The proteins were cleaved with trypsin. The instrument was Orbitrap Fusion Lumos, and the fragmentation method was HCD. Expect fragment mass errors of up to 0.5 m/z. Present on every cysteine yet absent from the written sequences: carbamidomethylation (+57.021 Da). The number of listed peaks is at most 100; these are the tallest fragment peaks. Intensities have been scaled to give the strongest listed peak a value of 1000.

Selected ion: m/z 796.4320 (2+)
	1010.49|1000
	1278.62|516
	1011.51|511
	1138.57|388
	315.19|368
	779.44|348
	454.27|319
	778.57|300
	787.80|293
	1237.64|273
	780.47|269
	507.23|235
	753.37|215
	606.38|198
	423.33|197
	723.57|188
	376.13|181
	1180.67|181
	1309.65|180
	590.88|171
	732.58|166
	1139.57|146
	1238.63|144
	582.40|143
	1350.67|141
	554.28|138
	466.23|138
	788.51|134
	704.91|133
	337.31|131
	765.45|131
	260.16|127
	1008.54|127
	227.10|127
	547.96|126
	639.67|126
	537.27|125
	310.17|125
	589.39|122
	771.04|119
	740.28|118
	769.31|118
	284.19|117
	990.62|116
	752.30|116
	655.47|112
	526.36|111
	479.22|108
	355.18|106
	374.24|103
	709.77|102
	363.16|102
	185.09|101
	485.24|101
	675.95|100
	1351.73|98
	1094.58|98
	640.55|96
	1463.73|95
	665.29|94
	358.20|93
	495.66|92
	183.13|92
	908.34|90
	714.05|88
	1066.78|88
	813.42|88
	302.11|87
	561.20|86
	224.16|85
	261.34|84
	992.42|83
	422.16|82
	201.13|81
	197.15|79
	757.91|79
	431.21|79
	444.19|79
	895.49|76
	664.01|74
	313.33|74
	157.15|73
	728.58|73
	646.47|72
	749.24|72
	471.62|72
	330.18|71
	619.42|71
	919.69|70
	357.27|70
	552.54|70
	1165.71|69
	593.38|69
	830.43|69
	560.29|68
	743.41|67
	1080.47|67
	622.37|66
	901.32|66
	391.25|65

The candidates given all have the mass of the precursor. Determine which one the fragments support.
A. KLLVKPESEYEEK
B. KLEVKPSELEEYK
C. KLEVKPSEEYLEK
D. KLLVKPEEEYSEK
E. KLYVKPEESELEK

Answer: D (KLLVKPEEEYSEK). The matched b and y ions number 13 for A, 7 for B, 7 for C, 16 for D and 5 for E.

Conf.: very strong
Ion assignments: y3 at 363.16; y4 at 526.36; y8 at 1010.49; y9 at 1138.57; y10 at 1237.64; y10++ at 619.42; y11 at 1350.67; y11++ at 675.95; y12 at 1463.73; y12++ at 732.58; b3 at 355.18; b4 at 454.27; b5 at 582.40; y7-H2O at 895.49; y8-H2O at 992.42; b2-H2O at 224.16; b3-H2O at 337.31; b8-H2O at 919.69; b12++ or y12-H2O++ at 723.57; y8 isotope at 1011.51; y9 isotope at 1139.57; y10 isotope at 1238.63; y11 isotope at 1351.73